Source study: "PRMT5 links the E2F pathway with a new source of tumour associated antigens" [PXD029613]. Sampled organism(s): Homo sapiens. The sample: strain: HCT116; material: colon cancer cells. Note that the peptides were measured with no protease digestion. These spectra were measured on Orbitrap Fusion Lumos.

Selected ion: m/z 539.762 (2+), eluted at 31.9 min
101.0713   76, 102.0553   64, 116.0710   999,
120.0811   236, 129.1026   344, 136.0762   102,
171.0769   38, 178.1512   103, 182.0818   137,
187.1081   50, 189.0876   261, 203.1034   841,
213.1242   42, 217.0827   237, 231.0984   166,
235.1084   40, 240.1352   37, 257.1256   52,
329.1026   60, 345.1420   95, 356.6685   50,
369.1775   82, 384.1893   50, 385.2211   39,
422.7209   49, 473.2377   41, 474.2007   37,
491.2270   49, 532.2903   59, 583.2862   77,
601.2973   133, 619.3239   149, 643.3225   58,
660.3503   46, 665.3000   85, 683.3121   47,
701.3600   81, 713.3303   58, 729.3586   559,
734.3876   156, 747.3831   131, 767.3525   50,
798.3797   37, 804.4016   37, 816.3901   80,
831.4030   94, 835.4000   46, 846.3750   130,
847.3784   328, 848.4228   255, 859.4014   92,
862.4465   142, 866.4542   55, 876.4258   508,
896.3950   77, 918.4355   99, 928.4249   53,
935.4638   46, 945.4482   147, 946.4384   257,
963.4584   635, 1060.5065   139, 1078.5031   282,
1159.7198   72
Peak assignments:
m/z 116.0710: y1 +P
m/z 203.1034: y2 +S
m/z 734.3876: y6
m/z 862.4465: y7 +Q
m/z 217.0827: b2 +SE
m/z 345.1420: b3 +Q
m/z 473.2377: b4 +K
m/z 601.2973: b5 +Q
m/z 729.3586: b6 +Q
m/z 876.4258: b7 +F
m/z 963.4584: b8 +S
m/z 422.7209: y7-H2O^2
m/z 583.2862: b5-H2O
m/z 356.6685: b6-NH3^2
m/z 859.4014: b7-NH3
m/z 945.4482: b8-H2O
m/z 946.4384: b8-NH3
m/z 189.0876: a2
m/z 701.3600: a6
m/z 935.4638: a8
m/z 235.1084: internal FS
m/z 257.1256: internal QQ
m/z 385.2211: internal QKQ
m/z 491.2270: internal QQFS
m/z 532.2903: internal KQQF
m/z 101.0713: imm. Q
m/z 102.0553: imm. E
m/z 120.0811: imm. F
Top candidate: SEQKQQFSP (99%)
Modified residues: none; Monoisotopic mass: 1077.5091 Da; Explained intensity: 62%; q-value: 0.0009; Observed mass: 1077.509 Da